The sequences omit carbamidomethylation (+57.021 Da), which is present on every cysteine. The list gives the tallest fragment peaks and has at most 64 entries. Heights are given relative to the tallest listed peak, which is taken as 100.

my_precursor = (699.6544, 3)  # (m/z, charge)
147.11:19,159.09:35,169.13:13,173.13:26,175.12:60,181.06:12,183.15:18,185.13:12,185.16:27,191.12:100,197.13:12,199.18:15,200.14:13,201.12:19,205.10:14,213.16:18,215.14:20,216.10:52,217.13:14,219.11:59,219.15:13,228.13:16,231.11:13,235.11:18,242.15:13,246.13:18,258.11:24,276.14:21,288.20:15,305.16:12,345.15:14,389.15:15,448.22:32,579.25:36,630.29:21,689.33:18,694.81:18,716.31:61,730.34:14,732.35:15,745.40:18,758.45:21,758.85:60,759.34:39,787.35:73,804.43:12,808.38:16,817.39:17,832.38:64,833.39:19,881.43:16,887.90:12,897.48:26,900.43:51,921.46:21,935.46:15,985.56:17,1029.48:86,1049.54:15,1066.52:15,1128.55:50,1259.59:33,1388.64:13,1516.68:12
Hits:
1) AFSQFGAEMVELAHMTGDR 99%
Modifications: none
Calculated mass: 2095.9455 Da
Explained intensity: 59%
Ions assigned:
y1: 175.12
int. LA: 185.13
a2: 191.12
int. FG: 205.10
y4-NH3++: 216.10
b2: 219.11
int. FS: 235.11
int. GAE: 258.11
int. GAEM: 389.15
y4: 448.22
y5: 579.25
y11++: 630.29
y12++: 694.81
y6: 716.31
y13++: 730.34
y14++: 758.85
y7: 787.35
y15++: 832.38
y16-NH3++: 887.90
y8: 900.43
y9: 1029.48
y10: 1128.55
y11: 1259.59
y12: 1388.64
y14: 1516.68

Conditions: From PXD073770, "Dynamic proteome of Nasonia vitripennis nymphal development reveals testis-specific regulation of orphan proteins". In terms of species, the sample is from Nasonia vitripennis. Proteolytic enzyme: trypsin. The mass spectrometer used for acquisition was Q Exactive HF.